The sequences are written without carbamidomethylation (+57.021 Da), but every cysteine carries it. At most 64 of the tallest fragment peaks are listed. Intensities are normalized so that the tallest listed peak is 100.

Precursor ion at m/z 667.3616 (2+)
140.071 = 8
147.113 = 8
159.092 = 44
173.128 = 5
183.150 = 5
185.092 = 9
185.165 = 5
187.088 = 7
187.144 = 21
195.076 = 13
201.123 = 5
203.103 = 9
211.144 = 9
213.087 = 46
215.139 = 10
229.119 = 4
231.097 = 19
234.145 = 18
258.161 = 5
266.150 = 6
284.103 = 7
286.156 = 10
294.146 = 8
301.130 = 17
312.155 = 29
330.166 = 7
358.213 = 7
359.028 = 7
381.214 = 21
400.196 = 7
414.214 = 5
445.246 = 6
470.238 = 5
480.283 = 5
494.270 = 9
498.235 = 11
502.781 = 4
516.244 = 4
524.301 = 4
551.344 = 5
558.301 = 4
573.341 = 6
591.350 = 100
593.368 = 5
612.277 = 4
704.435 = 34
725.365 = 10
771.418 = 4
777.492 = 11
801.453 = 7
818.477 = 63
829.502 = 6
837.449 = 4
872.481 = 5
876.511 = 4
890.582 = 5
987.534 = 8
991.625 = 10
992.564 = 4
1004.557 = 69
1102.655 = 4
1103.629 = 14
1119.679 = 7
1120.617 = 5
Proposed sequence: ETVWNLPLFSK (prob. 99%)
Modified residues: none
Formula: C64H96N14O17
Calculated monoisotopic mass: 1332.7078 Da
Backbone bonds with an ion: 8 of 10
Order not shown by the fragments: E1-T2, P7-L8
Peak labels:
y(1)	147.113
immonium W	159.092
internal TV-CO	173.128
internal LP-CO	183.150
internal TV	201.123
a(2)	203.103
internal LP	211.144
b(2)-H2O	213.087
b(2)	231.097
y(2)	234.145
internal VW-CO	258.161
internal VW	286.156
internal WN	301.130
b(3)-H2O	312.155
b(3)	330.166
internal PLF	358.213
y(3)	381.214
internal VWN	400.196
internal WNL	414.214
internal PLFS	445.246
y(8)-NH3++	494.270
b(4)-H2O	498.235
y(8)++	502.781
b(4)	516.244
y(5)-H2O	573.341
y(5)	591.350
b(5)-H2O	612.277
y(6)	704.435
b(6)-H2O	725.365
y(7)-NH3	801.453
y(7)	818.477
y(8)-NH3	987.534
y(8)	1004.557
y(9)	1103.629

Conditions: The sample under study is from Bos taurus. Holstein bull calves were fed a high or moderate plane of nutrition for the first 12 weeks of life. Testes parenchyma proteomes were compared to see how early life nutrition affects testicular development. Digest: trypsin. Spectra were recorded on Q Exactive using HCD fragmentation.